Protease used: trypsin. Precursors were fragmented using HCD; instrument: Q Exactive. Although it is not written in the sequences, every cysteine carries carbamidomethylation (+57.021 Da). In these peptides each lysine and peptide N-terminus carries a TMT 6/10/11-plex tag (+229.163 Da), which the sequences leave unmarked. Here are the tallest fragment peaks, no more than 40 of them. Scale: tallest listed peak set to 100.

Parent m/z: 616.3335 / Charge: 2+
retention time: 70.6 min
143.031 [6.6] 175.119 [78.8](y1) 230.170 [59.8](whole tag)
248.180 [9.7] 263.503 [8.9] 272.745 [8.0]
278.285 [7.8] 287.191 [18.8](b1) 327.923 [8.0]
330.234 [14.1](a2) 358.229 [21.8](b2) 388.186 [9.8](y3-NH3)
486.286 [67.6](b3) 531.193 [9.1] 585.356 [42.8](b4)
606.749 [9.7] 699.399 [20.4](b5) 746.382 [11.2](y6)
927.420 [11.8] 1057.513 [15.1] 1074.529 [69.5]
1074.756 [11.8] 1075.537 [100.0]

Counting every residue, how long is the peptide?
Number of residues: 9.

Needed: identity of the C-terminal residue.
R = arginine.

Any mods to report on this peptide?
No, nothing to report.

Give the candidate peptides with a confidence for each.
GAQVNQTER [99%]

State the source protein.
Breast cancer anti-estrogen resistance protein 3 (BCAR3, O75815), residues 792 to 800.

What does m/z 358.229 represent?
The identity of the m/z 358.229 peak is b2: the first 2 residues (GA), charge 1+.